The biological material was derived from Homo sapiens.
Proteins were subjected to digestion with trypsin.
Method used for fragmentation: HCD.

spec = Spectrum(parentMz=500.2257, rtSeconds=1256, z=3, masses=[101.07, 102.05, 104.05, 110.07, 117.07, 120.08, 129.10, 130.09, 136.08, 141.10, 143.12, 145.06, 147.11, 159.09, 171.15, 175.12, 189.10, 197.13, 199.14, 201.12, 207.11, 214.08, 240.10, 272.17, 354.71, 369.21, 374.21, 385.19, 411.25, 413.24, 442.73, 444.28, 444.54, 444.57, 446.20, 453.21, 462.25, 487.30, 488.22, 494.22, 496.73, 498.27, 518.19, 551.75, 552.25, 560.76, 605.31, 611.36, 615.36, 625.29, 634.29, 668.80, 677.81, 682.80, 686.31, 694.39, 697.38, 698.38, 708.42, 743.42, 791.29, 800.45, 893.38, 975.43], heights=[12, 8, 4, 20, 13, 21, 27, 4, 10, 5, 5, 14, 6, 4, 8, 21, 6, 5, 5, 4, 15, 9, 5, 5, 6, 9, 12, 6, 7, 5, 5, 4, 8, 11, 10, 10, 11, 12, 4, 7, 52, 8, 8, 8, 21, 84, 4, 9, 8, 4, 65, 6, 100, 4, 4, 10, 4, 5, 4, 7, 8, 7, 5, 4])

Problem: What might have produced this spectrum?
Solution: GSSFQSGRDDTWR
Confidence: firm, 99%

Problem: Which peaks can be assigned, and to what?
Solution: Imm-Q = 101.07 | a2 = 117.07 | Imm-F = 120.08 | b2 = 145.06 | Imm-W = 159.09 | y1 = 175.12 | b3-H2O = 214.08 | y7²⁺ = 453.21 | y3 = 462.25 | y8-NH3²⁺ = 488.22 | p-H2O³⁺ = 494.22 | y8²⁺ = 496.73 | internal DDTW = 518.19 | y9-H2O²⁺ = 551.75 | y9-NH3²⁺ = 552.25 | y9²⁺ = 560.76 | y10-H2O²⁺ = 625.29 | y10²⁺ = 634.29 | y11-H2O²⁺ = 668.80 | y11²⁺ = 677.81 | y8-NH3 = 975.43

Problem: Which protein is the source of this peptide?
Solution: Exocyst complex component 2 (EXOC2, Q96KP1), residues 430 to 442.